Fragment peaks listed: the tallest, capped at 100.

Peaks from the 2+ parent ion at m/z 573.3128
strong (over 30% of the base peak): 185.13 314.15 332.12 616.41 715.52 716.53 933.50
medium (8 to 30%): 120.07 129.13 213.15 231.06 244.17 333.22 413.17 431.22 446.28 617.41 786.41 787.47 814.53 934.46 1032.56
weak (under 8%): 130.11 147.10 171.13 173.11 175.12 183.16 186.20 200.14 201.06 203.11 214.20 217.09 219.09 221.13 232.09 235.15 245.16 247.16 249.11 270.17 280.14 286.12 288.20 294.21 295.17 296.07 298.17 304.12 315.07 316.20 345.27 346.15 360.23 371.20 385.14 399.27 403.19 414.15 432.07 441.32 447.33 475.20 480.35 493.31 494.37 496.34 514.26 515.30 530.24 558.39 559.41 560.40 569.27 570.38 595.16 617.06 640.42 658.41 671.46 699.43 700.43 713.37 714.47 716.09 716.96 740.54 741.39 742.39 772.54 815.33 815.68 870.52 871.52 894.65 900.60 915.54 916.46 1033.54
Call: DDTVVGILTGR - 99%
Calculated mass: 1144.6088 Da
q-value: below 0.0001
Source protein: Threonine synthase (Nmar_0833, A9A5L8)
Precursor neutral mass: 1144.611 Da
Stretches of unproven order: T9-G10
Peak annotations: y1 (175.12) | a2 (203.11) | b2-H2O (213.15) | b2 (231.06) | a3 (304.12) | b3-H2O (314.15) | b3 (332.12) | y3 (333.22) | a4 (403.19) | b4-H2O (413.17) | b4-H2O iso1 (414.15) | b4 (431.22) | b4 iso1 (432.07) | y4 (446.28) | y4 iso1 (447.33) | b5 (530.24) | y5 (559.41) | y5 iso1 (560.40) | b6-H2O (569.27) | y6 (616.41) | y7 (715.52) | y8 (814.53) | y8 iso1 (815.33) | y9 (915.54) | y9 iso1 (916.46)

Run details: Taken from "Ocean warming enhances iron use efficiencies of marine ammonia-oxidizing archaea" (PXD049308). Species of origin: Nitrosopumilus maritimus SCM1. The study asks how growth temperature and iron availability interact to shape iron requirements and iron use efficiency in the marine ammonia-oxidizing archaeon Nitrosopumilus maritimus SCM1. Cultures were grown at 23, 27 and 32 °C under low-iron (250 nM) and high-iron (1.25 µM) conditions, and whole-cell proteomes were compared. Recorded for this sample: strain: SCM1; material: whole cells; medium: trace metal clean medium with 1 mM ammonia. The digesting enzyme was trypsin. Acquisition was done on Orbitrap Fusion. Fragments were measured at unit resolution, so match them within 0.5 m/z.